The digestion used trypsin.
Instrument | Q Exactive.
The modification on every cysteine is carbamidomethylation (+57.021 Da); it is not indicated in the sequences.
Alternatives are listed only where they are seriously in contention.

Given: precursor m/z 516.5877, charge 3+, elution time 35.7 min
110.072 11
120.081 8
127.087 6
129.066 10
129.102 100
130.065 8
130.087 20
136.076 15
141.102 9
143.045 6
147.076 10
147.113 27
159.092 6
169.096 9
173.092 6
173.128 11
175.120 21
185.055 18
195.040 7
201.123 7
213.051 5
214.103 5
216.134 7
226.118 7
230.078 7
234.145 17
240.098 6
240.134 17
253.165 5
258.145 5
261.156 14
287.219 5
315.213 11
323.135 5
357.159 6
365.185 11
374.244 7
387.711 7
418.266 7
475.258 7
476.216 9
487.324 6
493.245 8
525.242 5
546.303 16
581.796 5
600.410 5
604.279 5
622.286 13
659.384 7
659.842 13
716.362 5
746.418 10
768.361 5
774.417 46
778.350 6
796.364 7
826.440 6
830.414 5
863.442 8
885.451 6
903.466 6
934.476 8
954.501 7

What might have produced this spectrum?
  DNGVRPSSLEQMSK [99%]

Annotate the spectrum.
147.113 y1, 234.145 y2, 365.185 y3, 493.245 y4, 622.286 y5, 581.796 y10^2, 659.842 y12^2, 230.078 b2, 129.102 y1-H2O, 130.087 y1-NH3, 216.134 y2-H2O, 476.216 y4-NH3, 604.279 y5-H2O, 213.051 b2-NH3, 525.242 b5-NH3, 796.364 b8-NH3

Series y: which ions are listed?
y1, y2, y3, y4, y5, y10 and y12.

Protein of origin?
Trifunctional enzyme subunit beta, mitochondrial (DPMN_081058, A0A9D3Y8A4), residues 273 to 286 (other genes whose proteins hold it: 1).

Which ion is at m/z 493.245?
m/z 493.245 is y4: the last 4 residues (QMSK), charge 1+.